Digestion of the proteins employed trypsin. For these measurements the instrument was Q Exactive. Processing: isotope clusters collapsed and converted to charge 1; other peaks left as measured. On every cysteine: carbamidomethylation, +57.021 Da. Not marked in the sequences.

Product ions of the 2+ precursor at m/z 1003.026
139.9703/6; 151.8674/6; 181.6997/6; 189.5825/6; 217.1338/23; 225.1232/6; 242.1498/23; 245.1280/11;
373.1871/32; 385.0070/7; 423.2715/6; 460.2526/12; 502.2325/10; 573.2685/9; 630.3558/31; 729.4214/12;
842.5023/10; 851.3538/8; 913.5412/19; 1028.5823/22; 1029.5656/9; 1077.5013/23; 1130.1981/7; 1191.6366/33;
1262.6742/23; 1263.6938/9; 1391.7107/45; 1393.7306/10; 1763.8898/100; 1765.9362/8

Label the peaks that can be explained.
y4+ = 460.2526; y6+ +AV = 630.3558; y7+ +V = 729.4214; y8+ +L = 842.5023; y9+ +A = 913.5412; y10+ +D = 1028.5823; y11+ +Y = 1191.6366; y12+ +A = 1262.6742; y13+ +E = 1391.7107; y16+ +PFQ = 1763.8898; b2+ +LQ = 242.1498; b2-NH3+ = 225.1232; PF-CO internal = 217.1338; PF internal = 245.1280; QPF internal = 373.1871; PFQE internal = 502.2325; PFQEA internal = 573.2685

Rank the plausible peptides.
LQPFQEAYDALVAVVADR
P(correct): 99%
Alternatives: nothing close

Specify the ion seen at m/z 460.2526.
m/z 460.2526 = y4+; the last 4 residues (VADR), charge 1+.

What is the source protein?
Uncharacterized protein (NEMVEDRAFT_v1g221287, A7T2A4), residues 1024 to 1041.

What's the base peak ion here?
m/z 1763.8898 corresponds to y16+, i.e. the last 16 residues (PFQEAYDALVAVVADR), charge 1+.